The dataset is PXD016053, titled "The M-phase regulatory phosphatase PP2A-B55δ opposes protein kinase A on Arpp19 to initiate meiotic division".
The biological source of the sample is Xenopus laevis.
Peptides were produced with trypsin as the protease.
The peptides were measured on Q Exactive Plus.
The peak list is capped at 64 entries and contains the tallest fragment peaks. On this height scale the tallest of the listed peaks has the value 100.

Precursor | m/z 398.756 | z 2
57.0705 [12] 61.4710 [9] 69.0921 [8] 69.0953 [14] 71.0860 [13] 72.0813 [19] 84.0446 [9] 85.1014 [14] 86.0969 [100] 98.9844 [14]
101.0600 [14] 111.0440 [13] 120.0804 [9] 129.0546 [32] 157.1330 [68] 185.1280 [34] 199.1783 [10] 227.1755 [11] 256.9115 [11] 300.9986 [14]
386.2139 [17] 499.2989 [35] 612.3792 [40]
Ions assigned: [(386.2139, "y3 +NPR"), (499.2989, "y4 +L"), (612.3792, "y5 +L"), (185.1280, "b2 +AL"), (157.1330, "a2"), (199.1783, "int. LL-CO"), (227.1755, "int. LL"), (86.0969, "immonium L/I")]
Rank 1: ALLLNPR
Chance of being right: 90%
Matched intensity: 61% | Order not shown by the fragments: A1-L2, N5-R7